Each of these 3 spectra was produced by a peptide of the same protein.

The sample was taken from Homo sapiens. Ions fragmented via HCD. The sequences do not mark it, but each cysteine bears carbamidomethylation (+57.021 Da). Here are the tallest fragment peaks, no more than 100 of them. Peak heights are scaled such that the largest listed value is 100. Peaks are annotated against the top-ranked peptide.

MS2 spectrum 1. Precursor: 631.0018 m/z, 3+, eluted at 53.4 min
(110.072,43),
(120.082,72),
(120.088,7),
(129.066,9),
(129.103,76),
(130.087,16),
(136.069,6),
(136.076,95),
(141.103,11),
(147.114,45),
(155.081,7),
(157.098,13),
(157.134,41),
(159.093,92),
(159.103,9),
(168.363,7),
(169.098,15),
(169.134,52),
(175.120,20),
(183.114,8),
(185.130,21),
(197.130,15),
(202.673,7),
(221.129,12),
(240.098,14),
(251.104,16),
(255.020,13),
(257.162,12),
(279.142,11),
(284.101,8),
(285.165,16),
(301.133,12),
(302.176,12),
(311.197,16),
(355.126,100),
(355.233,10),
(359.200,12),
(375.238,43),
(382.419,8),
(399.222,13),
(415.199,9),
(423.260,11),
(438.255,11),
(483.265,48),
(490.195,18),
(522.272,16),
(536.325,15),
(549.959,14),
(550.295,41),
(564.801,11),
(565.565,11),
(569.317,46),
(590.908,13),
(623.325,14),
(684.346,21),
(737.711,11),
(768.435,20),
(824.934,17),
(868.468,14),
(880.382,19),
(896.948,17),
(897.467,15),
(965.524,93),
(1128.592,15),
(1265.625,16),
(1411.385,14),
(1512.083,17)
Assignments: 175.120 = y1 | 375.238 = y3 | 569.317 = y5 | 285.165 = y5++ | 684.346 = y6 | 399.222 = y7++ | 868.468 = y8 | 965.524 = y9 | 483.265 = y9++ | 1128.592 = y10 | 564.801 = y10++ | 549.959 = y15+++ | 157.098 = b2 | 129.103 = a2 | 110.072 = Imm-H | 136.076 = Imm-Y
Potential peptides: {"VGSPATIHYPALDGHLSR": "firm"}

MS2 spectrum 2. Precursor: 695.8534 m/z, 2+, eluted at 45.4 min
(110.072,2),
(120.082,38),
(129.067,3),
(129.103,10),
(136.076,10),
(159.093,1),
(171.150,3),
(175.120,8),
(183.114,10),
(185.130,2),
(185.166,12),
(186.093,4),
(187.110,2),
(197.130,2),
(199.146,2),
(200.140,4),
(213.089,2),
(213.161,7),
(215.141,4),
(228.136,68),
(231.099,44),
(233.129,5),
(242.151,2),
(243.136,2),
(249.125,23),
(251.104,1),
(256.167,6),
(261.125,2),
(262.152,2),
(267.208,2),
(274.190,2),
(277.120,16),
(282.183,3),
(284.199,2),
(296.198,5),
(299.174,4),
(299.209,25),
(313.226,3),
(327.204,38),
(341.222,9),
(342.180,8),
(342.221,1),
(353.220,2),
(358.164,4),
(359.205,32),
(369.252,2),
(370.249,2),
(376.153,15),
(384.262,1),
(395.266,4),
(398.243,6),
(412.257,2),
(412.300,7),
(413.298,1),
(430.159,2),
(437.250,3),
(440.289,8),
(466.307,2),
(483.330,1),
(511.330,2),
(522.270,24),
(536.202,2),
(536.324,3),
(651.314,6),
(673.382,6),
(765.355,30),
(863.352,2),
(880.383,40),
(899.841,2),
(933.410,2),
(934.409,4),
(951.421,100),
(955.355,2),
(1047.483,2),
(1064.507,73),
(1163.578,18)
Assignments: 175.120 = y1 | 262.152 = y2 | 359.205 = y3 | 522.270 = y4 | 651.314 = y5 | 765.355 = y6 | 880.383 = y7 | 951.421 = y8 | 1064.507 = y9 | 1163.578 = y10 | 129.067 = b2 | 228.136 = b3 | 327.204 = b4 | 440.289 = b5 | 511.330 = b6 | 342.180 = y3-NH3 | 863.352 = y7-NH3 | 933.410 = y8-H2O | 1047.483 = y9-NH3 | 200.140 = a3 | 299.209 = a4 | 483.330 = a6 | 171.150 = internal-VV-CO | 185.130 = internal-IA | 185.166 = internal-VI-CO | 199.146 = internal-VV | 213.161 = internal-VI | 233.129 = internal-YP-CO | 256.167 = internal-GVV | 261.125 = internal-YP | 284.199 = internal-VIA | 369.252 = internal-GVVI | 430.159 = internal-ADNE | 136.076 = Imm-Y
Potential peptides: {"AGVVIADNEYPSR": "firm"}

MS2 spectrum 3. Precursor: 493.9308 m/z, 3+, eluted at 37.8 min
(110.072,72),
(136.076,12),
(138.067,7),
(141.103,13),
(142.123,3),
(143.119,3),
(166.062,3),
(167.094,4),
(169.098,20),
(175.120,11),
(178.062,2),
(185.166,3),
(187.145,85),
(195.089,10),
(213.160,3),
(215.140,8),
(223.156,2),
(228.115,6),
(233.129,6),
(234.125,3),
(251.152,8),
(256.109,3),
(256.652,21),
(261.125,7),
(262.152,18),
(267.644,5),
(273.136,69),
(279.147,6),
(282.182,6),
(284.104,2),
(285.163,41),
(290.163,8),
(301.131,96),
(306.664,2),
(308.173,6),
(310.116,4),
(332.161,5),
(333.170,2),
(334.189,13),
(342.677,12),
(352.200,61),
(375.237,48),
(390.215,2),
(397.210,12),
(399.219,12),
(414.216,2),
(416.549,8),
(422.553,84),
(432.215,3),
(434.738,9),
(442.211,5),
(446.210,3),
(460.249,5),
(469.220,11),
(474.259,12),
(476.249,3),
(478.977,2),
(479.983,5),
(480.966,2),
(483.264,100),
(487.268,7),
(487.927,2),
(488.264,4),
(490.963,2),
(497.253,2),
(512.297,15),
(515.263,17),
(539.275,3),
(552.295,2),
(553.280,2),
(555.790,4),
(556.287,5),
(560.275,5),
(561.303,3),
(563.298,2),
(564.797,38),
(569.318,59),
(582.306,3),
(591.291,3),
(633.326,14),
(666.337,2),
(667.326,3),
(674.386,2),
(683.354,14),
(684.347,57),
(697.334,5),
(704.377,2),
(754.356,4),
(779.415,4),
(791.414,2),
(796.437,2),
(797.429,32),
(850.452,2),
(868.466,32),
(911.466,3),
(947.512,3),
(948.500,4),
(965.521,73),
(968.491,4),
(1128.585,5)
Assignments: 175.120 = y1 | 262.152 = y2 | 375.237 = y3 | 512.297 = y4 | 256.652 = y4++ | 569.318 = y5 | 285.163 = y5++ | 684.347 = y6 | 342.677 = y6++ | 797.429 = y7 | 399.219 = y7++ | 868.466 = y8 | 434.738 = y8++ | 965.521 = y9 | 483.264 = y9++ | 1128.585 = y10 | 564.797 = y10++ | 633.326 = y11++ | 422.553 = y11+++ | 460.249 = y12+++ | 215.140 = b2 | 352.200 = b3 | 515.263 = b4 | 306.664 = b5++ | 683.354 = b6 | 796.437 = b7 | 911.466 = b8 | 968.491 = b9 | 553.280 = b10++ | 552.295 = y5-NH3 | 666.337 = y6-H2O | 667.326 = y6-NH3 | 779.415 = y7-H2O | 390.215 = y7-H2O++ | 850.452 = y8-H2O | 947.512 = y9-H2O | 948.500 = y9-NH3 | 474.259 = y9-H2O++ | 555.790 = y10-H2O++ | 556.287 = y10-NH3++ | 334.189 = b3-H2O | 497.253 = b4-H2O | 187.145 = a2 | 487.268 = a4 | 487.927 = prec-H2O+++ | 141.103 = internal-PA-CO | 167.094 = internal-GH-CO | 169.098 = internal-PA | 195.089 = internal-GH | 223.156 = internal-IH-CO | 233.129 = internal-YP-CO | 251.152 = internal-IH | 261.125 = internal-YP | 273.136 = internal-HY-CO | 282.182 = internal-PAL | 301.131 = internal-HY | 308.173 = internal-GHL | 310.116 = internal-DGH | 332.161 = internal-YPA | 397.210 = internal-PALD | 414.216 = internal-IHY | 469.220 = internal-HYPA | 591.291 = internal-PALDGH | 110.072 = Imm-H | 136.076 = Imm-Y
Potential peptides: {"TIHYPALDGHLSR": "firm"}

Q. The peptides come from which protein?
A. Synaptobrevin homolog YKT6 (YKT6, O15498).

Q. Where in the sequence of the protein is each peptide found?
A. AGVVIADNEYPSR (76-88), VGSPATIHYPALDGHLSR (112-129), TIHYPALDGHLSR (117-129).

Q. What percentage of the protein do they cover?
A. 31 of the 198 residues, or 16%.